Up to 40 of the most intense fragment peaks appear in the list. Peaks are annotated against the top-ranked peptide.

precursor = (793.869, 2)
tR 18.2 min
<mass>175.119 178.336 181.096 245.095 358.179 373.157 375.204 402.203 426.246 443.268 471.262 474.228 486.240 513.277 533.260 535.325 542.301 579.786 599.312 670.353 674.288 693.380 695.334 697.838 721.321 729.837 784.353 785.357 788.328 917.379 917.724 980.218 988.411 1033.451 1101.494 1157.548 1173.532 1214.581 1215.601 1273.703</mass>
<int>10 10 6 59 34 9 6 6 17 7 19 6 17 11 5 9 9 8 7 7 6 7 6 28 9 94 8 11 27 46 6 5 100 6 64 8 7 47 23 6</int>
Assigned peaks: 175.119: y(1) +R; 426.246: y(4) +PGP; 513.277: y(5) +S; 674.288: y(6) +C[Carboxymethyl]; 788.328: y(7) +N; 917.379: y(8) +E; 988.411: y(9) +A; 1101.494: y(10) +L; 1214.581: y(11) +L; 729.837: y(13)(2+) +PM[Oxidation]; 373.157: b(4); 486.240: b(5) +L; 599.312: b(6) +L; 670.353: b(7) +A; 697.838: y(13)-CH4SO(2+); 721.321: y(13)-NH3(2+); 535.325: b(6)-CH4SO; 785.357: precursor-NH3(2+); 245.095: PM[Oxidation] internal; 358.179: PM[Oxidation]L internal; 471.262: PM[Oxidation]LL internal; 542.301: PM[Oxidation]LLA internal
Sequence: GAPM[Oxidation]LLAENC[Carboxymethyl]SPGPR 99%
Modified residues: oxidation on M4 and carboxymethylation on C10
Formula: C65H107N19O23S2
Calculated monoisotopic mass: 1585.7229 Da
Backbone bonds with an ion: 10 of 14
Source protein: Ciliary microtubule associated protein 1A (CIMAP1A, Q96PU9)
Protein's organism: Homo sapiens
Order taken from the database: G1-A2, P3-M4, P12-P14

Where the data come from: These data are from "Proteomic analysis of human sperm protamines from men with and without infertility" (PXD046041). Sample: Homo sapiens. Conditions of this sample: material: sperm; extract: acid-extracted protamines, gel bands of protamine 1 and 2. Digestion protease: trypsin. The instrument in this experiment was Orbitrap Fusion Lumos.